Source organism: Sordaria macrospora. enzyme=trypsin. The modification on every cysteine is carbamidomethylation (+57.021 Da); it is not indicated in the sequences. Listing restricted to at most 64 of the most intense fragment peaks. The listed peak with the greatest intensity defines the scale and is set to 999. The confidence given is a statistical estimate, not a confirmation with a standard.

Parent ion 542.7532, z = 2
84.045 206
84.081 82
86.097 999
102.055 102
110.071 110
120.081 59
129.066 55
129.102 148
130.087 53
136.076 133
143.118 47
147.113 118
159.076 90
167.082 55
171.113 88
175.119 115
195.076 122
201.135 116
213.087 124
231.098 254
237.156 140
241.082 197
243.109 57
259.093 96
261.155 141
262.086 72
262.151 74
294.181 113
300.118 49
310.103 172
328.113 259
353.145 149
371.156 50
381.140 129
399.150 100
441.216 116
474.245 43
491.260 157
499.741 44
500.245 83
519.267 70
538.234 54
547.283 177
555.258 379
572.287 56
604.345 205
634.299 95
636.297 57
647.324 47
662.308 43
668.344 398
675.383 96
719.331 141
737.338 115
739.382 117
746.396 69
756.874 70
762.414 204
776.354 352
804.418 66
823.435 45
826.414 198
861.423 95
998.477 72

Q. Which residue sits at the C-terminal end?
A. The residue is lysine (K).

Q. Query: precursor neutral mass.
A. The expression (m/z − 1.00728) × 2 evaluates to 1083.492 Da.

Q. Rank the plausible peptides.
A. EESALNM(+15.99)FK
Est. probability: 99%
Could also be: none

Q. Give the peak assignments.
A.
  86.097 imm. L/I
  668.344 y5
  555.258 y4
  328.113 b3-18
  231.098 a2
  84.045 imm. E-18
  604.345 y5-64
  762.414 y7-64
  826.414 y7
  241.082 b2-18
  491.260 y4-64
  129.102 y1-18
  147.113 y1
  739.382 y6
  441.216 y3
  294.181 y2
  102.055 a1
  399.150 b4-18
  675.383 y6-64
  259.093 b2
  159.076 int. SA
  84.081 imm. K-17
  262.086 int. NM(+15.99)
  120.081 imm. F
  538.234 y4-17
  130.087 y1-17
Probably co-isolated: LGGQATVHDVQGTWR (3+), giving b2 171.113, y1 175.119, y4 519.267, y5 647.324, y6 746.396, y7 861.423, y8 998.477